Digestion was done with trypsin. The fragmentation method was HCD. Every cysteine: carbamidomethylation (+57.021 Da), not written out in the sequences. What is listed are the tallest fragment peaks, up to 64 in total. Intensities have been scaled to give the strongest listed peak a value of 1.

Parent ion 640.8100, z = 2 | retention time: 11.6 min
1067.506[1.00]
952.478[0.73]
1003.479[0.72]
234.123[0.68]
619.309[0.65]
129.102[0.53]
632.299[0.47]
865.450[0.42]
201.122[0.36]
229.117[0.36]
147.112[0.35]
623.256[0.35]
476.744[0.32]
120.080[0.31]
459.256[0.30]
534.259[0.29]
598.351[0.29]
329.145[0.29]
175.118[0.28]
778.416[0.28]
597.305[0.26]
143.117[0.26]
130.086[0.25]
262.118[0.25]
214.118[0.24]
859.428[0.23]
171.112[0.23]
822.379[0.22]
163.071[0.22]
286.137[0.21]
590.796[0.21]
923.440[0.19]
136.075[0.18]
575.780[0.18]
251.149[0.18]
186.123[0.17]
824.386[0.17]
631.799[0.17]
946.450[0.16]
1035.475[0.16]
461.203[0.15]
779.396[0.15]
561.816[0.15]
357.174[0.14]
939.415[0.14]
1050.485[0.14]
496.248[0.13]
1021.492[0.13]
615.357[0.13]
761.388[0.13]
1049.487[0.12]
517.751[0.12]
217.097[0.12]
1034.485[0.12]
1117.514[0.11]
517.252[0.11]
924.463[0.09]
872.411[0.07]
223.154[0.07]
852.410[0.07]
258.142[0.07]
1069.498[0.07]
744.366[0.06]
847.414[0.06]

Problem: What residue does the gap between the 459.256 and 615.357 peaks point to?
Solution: The spacing of 156.101 matches arginine (R), whose residue mass is 156.101.

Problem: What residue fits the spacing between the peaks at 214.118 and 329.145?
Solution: That is a gap of 115.027, so it matches aspartate (D) (residue mass 115.027).

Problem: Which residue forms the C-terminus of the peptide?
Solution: K, that is, lysine.

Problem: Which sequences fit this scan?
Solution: (+43.01)-GIDSSYRPSQK (confidence 0.99)

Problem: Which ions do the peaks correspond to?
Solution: y1-H2O = 129.102, y1-NH3 = 130.086, imm. Y = 136.075, y1 = 147.112, a2 = 186.123, int. ID-CO = 201.122, b2 = 214.118, int. ID = 229.117, y2-NH3 = 258.142, b3 = 329.145, y4 = 459.256, y8^2 = 476.744, y9^2 = 534.259, y10^2 = 590.796, y5 = 615.357, prec-H2O^2 = 631.799, prec-NH3^2 = 632.299, y6-NH3 = 761.388, y6 = 778.416, b7 = 822.379, y7 = 865.450, y8 = 952.478, y9-H2O = 1049.487, y9-NH3 = 1050.485, y9 = 1067.506